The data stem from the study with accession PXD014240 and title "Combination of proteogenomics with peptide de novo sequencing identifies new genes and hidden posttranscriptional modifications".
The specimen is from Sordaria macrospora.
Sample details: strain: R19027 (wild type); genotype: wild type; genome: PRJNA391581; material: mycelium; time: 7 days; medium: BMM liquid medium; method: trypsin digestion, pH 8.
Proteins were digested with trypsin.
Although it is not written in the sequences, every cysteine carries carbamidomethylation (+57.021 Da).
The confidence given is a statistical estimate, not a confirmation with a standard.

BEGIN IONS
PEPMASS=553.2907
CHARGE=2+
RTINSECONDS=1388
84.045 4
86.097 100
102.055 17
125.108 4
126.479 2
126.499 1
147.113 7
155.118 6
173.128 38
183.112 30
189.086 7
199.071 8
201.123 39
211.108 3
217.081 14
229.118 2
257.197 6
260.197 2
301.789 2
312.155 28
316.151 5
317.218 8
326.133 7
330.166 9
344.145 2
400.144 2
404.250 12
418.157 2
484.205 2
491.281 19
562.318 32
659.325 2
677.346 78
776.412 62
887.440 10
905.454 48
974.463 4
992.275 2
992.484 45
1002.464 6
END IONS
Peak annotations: 147.113 y1 +K; 260.197 y2 +L; 317.218 y3 +G; 404.250 y4 +S; 491.281 y5 +S; 562.318 y6 +A; 677.346 y7 +D; 776.412 y8 +V; 905.454 y9 +E; 992.484 y10 +S; 201.123 b2 +LS; 330.166 b3 +E; 887.440 y9-H2O; 183.112 b2-H2O; 312.155 b3-H2O; 173.128 a2; 189.086 internal SE-CO; 199.071 internal SE-H2O; 211.108 internal EV-H2O; 217.081 internal SE; 229.118 internal EV; 316.151 internal SEV; 326.133 internal EVD-H2O; 344.145 internal EVD; 84.045 E-H2O immonium; 86.097 L/I immonium; 102.055 E immonium
Proposed peptides:
#1 LSEVDASSGLK	0.99
Modified residues: none | Chemical formula: C46H80N12O19 | Monoisotopic mass: 1104.5663 Da | Explained intensity: 94% | From protein: cysteine--tRNA ligase (SMACR_03362, A0A8S8ZV43) | Residues: 518-528 | Precursor neutral mass: 1104.567 Da | Order taken from the database: none